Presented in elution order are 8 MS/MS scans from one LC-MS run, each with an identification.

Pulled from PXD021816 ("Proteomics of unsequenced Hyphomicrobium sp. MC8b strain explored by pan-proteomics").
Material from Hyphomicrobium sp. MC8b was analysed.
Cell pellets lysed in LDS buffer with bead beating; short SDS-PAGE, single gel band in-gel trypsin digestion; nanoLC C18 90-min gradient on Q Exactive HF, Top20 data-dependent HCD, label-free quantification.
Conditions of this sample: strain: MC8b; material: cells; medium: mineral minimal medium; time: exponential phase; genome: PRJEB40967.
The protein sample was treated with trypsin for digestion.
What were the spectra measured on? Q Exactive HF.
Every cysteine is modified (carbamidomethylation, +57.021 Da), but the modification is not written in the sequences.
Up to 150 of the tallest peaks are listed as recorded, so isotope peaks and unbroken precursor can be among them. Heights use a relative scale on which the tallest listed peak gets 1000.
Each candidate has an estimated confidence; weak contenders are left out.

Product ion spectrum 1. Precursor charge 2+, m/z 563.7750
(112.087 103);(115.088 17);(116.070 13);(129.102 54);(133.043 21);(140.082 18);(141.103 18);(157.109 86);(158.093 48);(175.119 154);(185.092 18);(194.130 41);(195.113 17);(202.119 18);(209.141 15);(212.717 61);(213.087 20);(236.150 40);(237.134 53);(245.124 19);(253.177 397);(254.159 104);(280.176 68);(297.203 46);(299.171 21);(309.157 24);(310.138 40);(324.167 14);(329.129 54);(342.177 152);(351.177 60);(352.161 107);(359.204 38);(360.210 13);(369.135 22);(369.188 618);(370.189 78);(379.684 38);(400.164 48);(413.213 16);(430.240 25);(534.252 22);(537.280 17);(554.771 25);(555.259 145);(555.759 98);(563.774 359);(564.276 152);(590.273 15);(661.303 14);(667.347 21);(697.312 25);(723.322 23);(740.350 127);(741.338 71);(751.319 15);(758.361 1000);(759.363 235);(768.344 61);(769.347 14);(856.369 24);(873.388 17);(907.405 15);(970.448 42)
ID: RPDPACAPSR
Reliability: 99%
Explained intensity: 82%
Backbone bonds with an ion: 8 of 9
Measured neutral mass: 1125.535 Da
Interpreted peaks: 112.087 (immonium R-NH3), 133.043 (immonium C(cam)), 157.109 (y1-H2O), 158.093 (y1-NH3), 175.119 (y1), 185.092 (internal PS), 213.087 (internal PD), 236.150 (b2-H2O), 237.134 (b2-NH3), 245.124 (y2-NH3), 254.159 (b2), 310.138 (internal PDP), 329.129 (internal PAC), 342.177 (y3-NH3), 351.177 (b3-H2O), 352.161 (b3-NH3), 359.204 (y3), 360.210 (y3 M+1), 369.188 (b3), 370.189 (b3 M+1), 379.684 (y7++), 400.164 (internal PACA), 413.213 (y4-NH3), 430.240 (y4), 537.280 (b5), 554.771 (p-H2O++), 555.259 (p-NH3++), 555.759 (p-NH3++ M+1), 563.774 (p++), 564.276 (p++ M+1), 590.273 (y5), 661.303 (y6), 697.312 (b6), 740.350 (y7-H2O), 741.338 (y7-NH3), 751.319 (b7-NH3), 758.361 (y7), 759.363 (y7 M+1), 768.344 (b7), 769.347 (b7 M+1), 856.369 (y8-NH3), 873.388 (y8), 970.448 (y9)

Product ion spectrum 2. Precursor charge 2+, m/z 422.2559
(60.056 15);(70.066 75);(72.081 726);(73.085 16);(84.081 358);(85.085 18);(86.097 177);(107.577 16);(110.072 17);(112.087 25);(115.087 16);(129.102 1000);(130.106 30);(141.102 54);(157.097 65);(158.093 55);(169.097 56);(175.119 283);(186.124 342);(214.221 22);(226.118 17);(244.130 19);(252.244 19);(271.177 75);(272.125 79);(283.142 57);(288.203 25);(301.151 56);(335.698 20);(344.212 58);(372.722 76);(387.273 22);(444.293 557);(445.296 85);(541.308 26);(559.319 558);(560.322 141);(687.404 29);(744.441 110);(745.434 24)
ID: VGKDGVIR
Reliability: 99%
Explained intensity: 92%
Backbone bonds with an ion: 7 of 7
Measured neutral mass: 842.497 Da
Interpreted peaks: 72.081 (immonium V), 73.085 (immonium V M+1), 84.081 (immonium K-NH3), 85.085 (immonium K-NH3 M+1), 86.097 (immonium L/I), 112.087 (immonium R-NH3), 129.102 (a2), 130.106 (a2 M+1), 157.097 (b2), 158.093 (y1-NH3), 175.119 (y1), 186.124 (internal GK), 244.130 (internal KD), 271.177 (y2-NH3), 272.125 (internal DGV), 288.203 (y2), 301.151 (internal GKD), 335.698 (y6-NH3++), 344.212 (y6++), 372.722 (y7++), 387.273 (y3), 444.293 (y4), 445.296 (y4 M+1), 541.308 (y5-H2O), 559.319 (y5), 560.322 (y5 M+1), 744.441 (y7)

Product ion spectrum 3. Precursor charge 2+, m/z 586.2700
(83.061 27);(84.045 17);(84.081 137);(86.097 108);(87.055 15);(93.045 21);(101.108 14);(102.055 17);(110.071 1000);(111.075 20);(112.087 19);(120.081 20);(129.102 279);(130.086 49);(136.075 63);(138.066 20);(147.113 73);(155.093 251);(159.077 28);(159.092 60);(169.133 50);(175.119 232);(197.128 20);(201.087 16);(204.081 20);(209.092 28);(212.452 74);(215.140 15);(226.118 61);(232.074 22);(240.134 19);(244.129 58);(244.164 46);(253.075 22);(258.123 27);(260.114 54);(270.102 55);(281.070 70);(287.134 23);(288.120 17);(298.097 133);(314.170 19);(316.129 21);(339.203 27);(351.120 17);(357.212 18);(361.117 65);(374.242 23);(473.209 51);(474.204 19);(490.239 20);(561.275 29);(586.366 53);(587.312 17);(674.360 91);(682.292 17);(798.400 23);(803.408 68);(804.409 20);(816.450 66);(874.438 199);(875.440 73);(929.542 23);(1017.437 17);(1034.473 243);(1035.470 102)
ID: HCAELAWER
Reliability: 99%
Explained intensity: 61%
Backbone bonds with an ion: 7 of 8
Measured neutral mass: 1170.525 Da
Interpreted peaks: 84.045 (immonium E-H2O), 86.097 (immonium L/I), 102.055 (immonium E), 110.071 (immonium H), 111.075 (immonium H M+1), 112.087 (immonium R-NH3), 159.092 (immonium W), 175.119 (y1), 201.087 (internal AE), 204.081 (internal CA-CO), 232.074 (internal CA), 258.123 (internal AW), 270.102 (a2), 287.134 (y2-NH3), 298.097 (b2), 314.170 (internal AEL), 316.129 (internal WE), 351.120 (b3-H2O), 361.117 (internal CAE), 473.209 (y3-NH3), 474.204 (internal CAEL), 490.239 (y3), 561.275 (y4), 674.360 (y5), 682.292 (b6), 803.408 (y6), 804.409 (y6 M+1), 874.438 (y7), 875.440 (y7 M+1), 1017.437 (y8-NH3), 1034.473 (y8), 1035.470 (y8 M+1)
Further peaks fit a co-eluting peptide: DKLNQSLGGIK [z=2] - 147.113 (y1), 244.129 (b2), 357.212 (b3), 374.242 (y4), 816.450 (y8), 929.542 (y9)

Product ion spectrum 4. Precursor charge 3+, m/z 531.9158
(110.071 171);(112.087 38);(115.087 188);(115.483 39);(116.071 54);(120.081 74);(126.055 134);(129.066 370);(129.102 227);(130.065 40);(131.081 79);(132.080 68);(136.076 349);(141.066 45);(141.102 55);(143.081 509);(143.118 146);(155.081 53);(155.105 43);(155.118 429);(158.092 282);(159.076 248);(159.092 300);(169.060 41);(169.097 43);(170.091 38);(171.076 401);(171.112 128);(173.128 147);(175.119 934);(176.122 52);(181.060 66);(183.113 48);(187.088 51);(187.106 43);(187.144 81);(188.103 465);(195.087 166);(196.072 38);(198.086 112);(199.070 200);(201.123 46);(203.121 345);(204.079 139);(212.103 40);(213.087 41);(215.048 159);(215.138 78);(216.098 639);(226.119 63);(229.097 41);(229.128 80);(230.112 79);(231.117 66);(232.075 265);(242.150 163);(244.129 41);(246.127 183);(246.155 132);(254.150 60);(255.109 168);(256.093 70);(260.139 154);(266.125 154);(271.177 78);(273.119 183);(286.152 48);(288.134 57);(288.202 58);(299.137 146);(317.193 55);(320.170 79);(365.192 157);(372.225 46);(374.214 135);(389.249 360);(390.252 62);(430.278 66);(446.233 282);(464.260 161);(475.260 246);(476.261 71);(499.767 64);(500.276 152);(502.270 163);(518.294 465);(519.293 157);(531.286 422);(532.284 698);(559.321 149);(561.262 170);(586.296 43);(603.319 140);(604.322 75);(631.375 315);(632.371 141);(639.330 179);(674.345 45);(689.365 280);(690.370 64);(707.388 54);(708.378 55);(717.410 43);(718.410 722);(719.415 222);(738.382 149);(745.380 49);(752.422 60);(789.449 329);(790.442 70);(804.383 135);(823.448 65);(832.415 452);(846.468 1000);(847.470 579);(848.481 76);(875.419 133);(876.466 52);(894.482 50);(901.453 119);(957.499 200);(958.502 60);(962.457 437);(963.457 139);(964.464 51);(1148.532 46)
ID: ACITWSADKDEAAR
Reliability: 99%
Explained intensity: 19%
Backbone bonds with an ion: 11 of 13
Measured neutral mass: 1592.726 Da
Interpreted peaks: 112.087 (immonium R-NH3), 158.092 (y1-NH3), 159.092 (immonium W), 175.119 (y1), 176.122 (y1 M+1), 204.079 (a2), 229.128 (y2-NH3), 232.075 (b2), 246.155 (y2), 317.193 (y3), 446.233 (y4), 561.262 (y5), 689.365 (y6), 690.370 (y6 M+1), 804.383 (y7), 875.419 (y8), 962.457 (y9), 963.457 (y9 M+1), 964.464 (y9 M+2), 1148.532 (y10)

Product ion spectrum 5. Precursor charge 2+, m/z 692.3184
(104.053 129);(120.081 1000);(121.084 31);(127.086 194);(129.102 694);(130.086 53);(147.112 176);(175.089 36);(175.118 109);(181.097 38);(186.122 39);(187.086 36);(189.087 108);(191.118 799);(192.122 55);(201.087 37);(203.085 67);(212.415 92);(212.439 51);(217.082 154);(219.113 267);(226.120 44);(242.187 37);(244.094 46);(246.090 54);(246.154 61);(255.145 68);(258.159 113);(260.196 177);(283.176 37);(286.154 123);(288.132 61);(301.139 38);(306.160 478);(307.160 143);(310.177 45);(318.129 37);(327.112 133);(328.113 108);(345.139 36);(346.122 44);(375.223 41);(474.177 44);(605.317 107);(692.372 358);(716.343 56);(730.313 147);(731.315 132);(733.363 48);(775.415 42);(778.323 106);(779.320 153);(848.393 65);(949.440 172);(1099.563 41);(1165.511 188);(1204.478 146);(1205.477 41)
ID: AFSETDQTEDLK
Reliability: 99%
Explained intensity: 60%
Backbone bonds with an ion: 8 of 11
Measured neutral mass: 1382.622 Da
Interpreted peaks: 120.081 (immonium F), 121.084 (immonium F M+1), 129.102 (y1-H2O), 130.086 (y1-NH3), 147.112 (y1), 189.087 (internal SE-CO), 191.118 (a2), 192.122 (a2 M+1), 217.082 (internal SE), 219.113 (b2), 242.187 (y2-H2O), 244.094 (internal DQ), 260.196 (y2), 288.132 (b3-H2O), 318.129 (internal SET), 328.113 (internal ETD-H2O), 345.139 (internal TDQ), 346.122 (internal ETD), 375.223 (y3), 474.177 (internal ETDQ), 605.317 (y5), 716.343 (y6-NH3), 733.363 (y6), 779.320 (b7), 848.393 (y7), 949.440 (y8), 1165.511 (y10)

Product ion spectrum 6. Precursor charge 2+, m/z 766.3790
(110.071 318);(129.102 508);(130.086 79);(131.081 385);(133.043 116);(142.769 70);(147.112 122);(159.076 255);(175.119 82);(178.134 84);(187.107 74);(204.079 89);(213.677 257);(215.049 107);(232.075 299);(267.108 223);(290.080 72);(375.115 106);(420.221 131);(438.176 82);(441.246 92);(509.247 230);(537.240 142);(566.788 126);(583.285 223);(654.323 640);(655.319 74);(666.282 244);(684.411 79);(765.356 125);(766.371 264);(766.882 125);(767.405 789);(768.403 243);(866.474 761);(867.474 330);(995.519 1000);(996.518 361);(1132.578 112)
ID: LDNGHEVIAYTSGR
Reliability: 99%
Explained intensity: 53%
Backbone bonds with an ion: 7 of 13
Measured neutral mass: 1530.743 Da
Interpreted peaks: 110.071 (immonium H), 175.119 (y1), 267.108 (internal HE), 420.221 (y4), 438.176 (internal NGHE), 509.247 (a5), 537.240 (b5), 566.788 (y10++), 583.285 (y5), 654.323 (y6), 666.282 (b6), 866.474 (y8), 867.474 (y8 M+1), 995.519 (y9), 996.518 (y9 M+1), 1132.578 (y10)

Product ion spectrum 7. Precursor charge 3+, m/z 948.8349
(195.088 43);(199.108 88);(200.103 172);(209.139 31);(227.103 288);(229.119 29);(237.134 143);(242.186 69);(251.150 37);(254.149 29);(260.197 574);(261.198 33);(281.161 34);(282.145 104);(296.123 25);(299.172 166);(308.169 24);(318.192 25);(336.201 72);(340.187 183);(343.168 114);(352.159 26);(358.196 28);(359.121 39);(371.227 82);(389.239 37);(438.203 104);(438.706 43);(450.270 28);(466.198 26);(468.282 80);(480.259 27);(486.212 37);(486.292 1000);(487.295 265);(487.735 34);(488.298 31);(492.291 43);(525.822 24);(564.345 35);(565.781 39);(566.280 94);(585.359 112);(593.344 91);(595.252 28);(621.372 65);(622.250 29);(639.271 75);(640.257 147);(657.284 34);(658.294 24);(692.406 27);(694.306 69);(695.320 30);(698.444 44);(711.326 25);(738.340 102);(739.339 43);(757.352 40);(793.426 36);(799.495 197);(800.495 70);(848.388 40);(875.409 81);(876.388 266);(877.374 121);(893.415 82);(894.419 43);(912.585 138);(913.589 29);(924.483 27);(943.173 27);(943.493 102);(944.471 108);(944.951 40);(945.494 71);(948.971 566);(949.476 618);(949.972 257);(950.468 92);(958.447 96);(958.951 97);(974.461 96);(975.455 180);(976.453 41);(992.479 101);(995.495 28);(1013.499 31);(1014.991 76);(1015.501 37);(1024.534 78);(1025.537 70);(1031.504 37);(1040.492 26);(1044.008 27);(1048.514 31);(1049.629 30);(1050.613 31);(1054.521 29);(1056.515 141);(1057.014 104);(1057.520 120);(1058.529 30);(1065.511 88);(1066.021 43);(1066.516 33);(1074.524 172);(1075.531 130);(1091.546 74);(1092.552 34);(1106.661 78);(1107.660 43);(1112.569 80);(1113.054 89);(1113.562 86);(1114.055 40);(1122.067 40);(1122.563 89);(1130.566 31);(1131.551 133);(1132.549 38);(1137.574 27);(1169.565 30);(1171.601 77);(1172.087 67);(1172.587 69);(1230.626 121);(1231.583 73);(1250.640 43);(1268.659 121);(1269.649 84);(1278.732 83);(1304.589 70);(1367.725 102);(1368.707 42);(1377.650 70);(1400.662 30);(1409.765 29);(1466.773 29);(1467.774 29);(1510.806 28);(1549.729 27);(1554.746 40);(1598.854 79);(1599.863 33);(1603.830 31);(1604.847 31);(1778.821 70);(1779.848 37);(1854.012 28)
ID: QAVENDVHVVGVSTMTAGHLTLVPELK
Reliability: 99%
Explained intensity: 59%
Backbone bonds with an ion: 17 of 26
Measured neutral mass: 2843.483 Da
Interpreted peaks: 195.088 (internal GH), 199.108 (internal PE-CO), 200.103 (b2), 209.139 (internal VH-CO), 227.103 (internal PE), 229.119 (internal VE), 237.134 (internal VH), 242.186 (y2-H2O), 251.150 (internal HL), 260.197 (y2), 261.198 (y2 M+1), 281.161 (b3-H2O), 282.145 (b3-NH3), 299.172 (b3), 308.169 (internal GHL), 336.201 (internal VHV), 340.187 (internal PEL), 352.159 (internal DVH), 359.121 (internal END), 371.227 (y3-H2O), 389.239 (y3), 438.203 (b8-H2O++), 438.706 (b8-H2O++ M+1), 468.282 (y4-H2O), 486.292 (y4), 487.295 (y4 M+1), 487.735 (b9-H2O++), 488.298 (y4 M+2), 565.781 (b11-H2O++), 566.280 (b11-NH3++), 585.359 (y5), 639.271 (b6-H2O), 640.257 (b6-NH3), 657.284 (b6), 698.444 (y6), 738.340 (b7-H2O), 739.339 (b7-H2O M+1), 799.495 (y7), 800.495 (y7 M+1), 875.409 (b8-H2O), 876.388 (b8-NH3), 893.415 (b8), 894.419 (b8 M+1), 912.585 (y8), 913.589 (y8 M+1), 943.173 (p-NH3+++), 958.447 (b19-NH3++), 958.951 (b19-NH3++ M+1), 974.461 (b9-H2O), 975.455 (b9-NH3), 976.453 (b9-NH3 M+1), 992.479 (b9), 1014.991 (b20-NH3++), 1015.501 (b20-NH3++ M+1), 1049.629 (y9), 1065.511 (b21-NH3++), 1066.021 (b21-NH3++ M+1), 1066.516 (b21-NH3++ M+2), 1074.524 (b10-NH3), 1075.531 (b10-NH3 M+1), 1091.546 (b10), 1092.552 (b10 M+1), 1106.661 (y10), 1107.660 (y10 M+1), 1122.067 (b22-NH3++), 1122.563 (b22-NH3++ M+1), 1130.566 (b22++), 1131.551 (b11-NH3), 1132.549 (b11-NH3 M+1), 1171.601 (b23-NH3++), 1230.626 (b12-NH3), 1278.732 (y12), 1409.765 (y13), 1549.729 (b15-NH3), 1778.821 (b18-NH3)

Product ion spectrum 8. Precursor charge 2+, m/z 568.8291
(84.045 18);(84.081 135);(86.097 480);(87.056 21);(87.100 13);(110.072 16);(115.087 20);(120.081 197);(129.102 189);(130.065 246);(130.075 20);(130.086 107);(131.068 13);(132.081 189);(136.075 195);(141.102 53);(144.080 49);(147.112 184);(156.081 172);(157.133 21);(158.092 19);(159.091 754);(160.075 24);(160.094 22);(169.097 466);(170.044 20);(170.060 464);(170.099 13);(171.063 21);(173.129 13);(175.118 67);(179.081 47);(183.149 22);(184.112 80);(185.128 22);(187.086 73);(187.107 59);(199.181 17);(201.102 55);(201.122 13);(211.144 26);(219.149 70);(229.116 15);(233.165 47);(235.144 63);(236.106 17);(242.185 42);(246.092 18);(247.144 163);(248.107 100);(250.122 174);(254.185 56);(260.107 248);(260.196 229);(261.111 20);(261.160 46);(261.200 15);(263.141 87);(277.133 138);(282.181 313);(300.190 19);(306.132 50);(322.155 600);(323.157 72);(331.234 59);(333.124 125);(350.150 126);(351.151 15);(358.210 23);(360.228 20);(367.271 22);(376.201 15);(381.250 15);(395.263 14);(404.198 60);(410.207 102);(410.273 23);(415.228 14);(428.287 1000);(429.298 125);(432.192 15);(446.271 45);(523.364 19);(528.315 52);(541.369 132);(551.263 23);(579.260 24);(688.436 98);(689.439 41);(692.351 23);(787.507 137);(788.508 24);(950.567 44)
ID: WYVFLPAIK
Reliability: 99%
Explained intensity: 66%
Backbone bonds with an ion: 8 of 8
Measured neutral mass: 1135.644 Da
Interpreted peaks: 84.081 (immonium K-NH3), 86.097 (immonium L/I), 87.100 (immonium L/I M+1), 120.081 (immonium F), 129.102 (y1-H2O), 130.086 (y1-NH3), 136.075 (immonium Y), 141.102 (internal PA-CO), 147.112 (y1), 157.133 (internal AI-CO), 159.091 (immonium W), 160.094 (immonium W M+1), 169.097 (internal PA), 170.099 (internal PA M+1), 183.149 (internal LP-CO), 185.128 (internal AI), 211.144 (internal LP), 219.149 (internal VF-CO), 233.165 (internal FL-CO), 242.185 (y2-H2O), 247.144 (internal VF), 260.196 (y2), 261.160 (internal FL), 261.200 (y2 M+1), 282.181 (internal LPA), 322.155 (a2), 323.157 (a2 M+1), 331.234 (y3), 350.150 (b2), 351.151 (b2 M+1), 358.210 (internal FLP), 360.228 (internal VFL), 395.263 (internal LPAI), 410.207 (internal YVF), 410.273 (y4-H2O), 428.287 (y4), 541.369 (y5), 688.436 (y6), 689.439 (y6 M+1), 787.507 (y7), 788.508 (y7 M+1), 950.567 (y8)